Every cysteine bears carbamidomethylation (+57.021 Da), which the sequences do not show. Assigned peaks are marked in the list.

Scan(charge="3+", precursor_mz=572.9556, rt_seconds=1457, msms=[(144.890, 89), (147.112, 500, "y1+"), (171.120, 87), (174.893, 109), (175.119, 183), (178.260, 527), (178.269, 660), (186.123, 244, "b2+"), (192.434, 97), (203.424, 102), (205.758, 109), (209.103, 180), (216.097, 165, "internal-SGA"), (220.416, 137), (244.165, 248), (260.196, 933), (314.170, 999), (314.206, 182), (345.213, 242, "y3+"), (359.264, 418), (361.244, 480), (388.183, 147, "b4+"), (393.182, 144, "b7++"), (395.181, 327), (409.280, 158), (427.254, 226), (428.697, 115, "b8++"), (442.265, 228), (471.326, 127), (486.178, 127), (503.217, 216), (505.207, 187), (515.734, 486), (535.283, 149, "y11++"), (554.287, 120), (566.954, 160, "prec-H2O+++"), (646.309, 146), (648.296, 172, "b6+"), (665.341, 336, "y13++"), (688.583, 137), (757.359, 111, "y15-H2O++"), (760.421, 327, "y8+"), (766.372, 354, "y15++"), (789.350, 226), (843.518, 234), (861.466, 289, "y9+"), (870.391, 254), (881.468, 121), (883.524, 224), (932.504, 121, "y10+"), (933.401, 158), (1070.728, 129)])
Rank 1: GKSDPYHATSGALSPTK
Confidence in the match: very high
Runners-up: none
PTMs: none
Calculated monoisotopic mass: 1715.8479 Da
Error: -1.7 ppm
Intensity explained: 28%
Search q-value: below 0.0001
Protein match: Gap junction protein (GJA1, A0A8I5NEY0)
Precursor neutral mass: 1715.845 Da

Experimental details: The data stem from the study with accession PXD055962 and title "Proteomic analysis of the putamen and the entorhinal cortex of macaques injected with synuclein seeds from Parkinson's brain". Experimental condition: organism: Papio (baboon). The digest was prepared with trypsin. Measured on Orbitrap Fusion Lumos (HCD).